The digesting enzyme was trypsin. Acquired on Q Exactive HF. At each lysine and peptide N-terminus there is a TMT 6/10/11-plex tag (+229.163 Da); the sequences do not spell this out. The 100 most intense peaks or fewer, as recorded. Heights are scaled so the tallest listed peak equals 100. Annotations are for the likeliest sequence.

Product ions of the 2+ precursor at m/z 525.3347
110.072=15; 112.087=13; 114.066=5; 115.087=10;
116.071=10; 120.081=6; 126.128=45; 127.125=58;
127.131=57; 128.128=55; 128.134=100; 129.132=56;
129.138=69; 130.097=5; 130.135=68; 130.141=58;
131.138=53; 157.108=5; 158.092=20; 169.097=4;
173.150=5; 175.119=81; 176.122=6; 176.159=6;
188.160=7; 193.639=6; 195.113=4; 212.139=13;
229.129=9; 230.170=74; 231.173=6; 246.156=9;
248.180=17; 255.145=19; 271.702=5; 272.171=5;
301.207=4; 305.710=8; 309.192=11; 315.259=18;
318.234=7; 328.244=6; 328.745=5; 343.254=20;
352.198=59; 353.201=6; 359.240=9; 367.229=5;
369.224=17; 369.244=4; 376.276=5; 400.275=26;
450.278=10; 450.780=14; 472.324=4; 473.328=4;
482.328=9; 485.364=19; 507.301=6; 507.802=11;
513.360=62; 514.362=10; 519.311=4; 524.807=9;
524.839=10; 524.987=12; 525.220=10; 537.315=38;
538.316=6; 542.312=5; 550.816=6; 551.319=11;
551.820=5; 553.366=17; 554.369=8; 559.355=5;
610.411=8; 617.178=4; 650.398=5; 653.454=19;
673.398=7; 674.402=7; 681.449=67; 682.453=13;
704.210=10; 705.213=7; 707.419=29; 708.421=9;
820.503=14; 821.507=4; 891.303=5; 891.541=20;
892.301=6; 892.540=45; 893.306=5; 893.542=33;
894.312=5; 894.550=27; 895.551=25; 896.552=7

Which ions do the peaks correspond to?
- tag reporter, 128.134
- y1, 175.119
- cleaved tag, 230.170
- tag reporter, 129.138
- tag reporter, 130.135
- b5, 681.449
- b3, 513.360
- y3-17, 352.198
- tag reporter, 130.141
- tag reporter, 127.125
- tag reporter, 127.131
- tag reporter, 129.132
- tag reporter, 128.128
- tag reporter, 131.138
- tag reporter, 126.128
- y5, 537.315
- y7, 707.419
- b2, 400.275
- y1-17, 158.092
- b1, 343.254
- a3, 485.364
- y2-17, 255.145
- a5, 653.454
- a1, 315.259
- y3, 369.224
- imm R-17, 112.087
- b5 iso1, 682.453
- b3 iso1, 514.362
- y7 iso1, 708.421
- b4, 610.411
- y1 iso1, 176.122
- y3-17 iso1, 353.201
- cleaved tag iso1, 231.173
- y5 iso1, 538.316
- y6, 650.398
- y1-18, 157.108
- y2, 272.171
- int PA, 169.097
- int PP, 195.113

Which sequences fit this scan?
{"LGLPAPPR": "99%"}

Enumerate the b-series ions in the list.
b1, b2, b3, b4 and b5.

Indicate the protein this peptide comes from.
Mitochondrial amidoxime reducing component 2 (MTARC2, F7BNX8), residues 12 to 19; it is shared, with other genes numbering 1.

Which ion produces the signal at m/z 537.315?
That peak, m/z 537.315, is y5: the last 5 residues (PAPPR), charge 1+.

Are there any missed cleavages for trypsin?
No, none.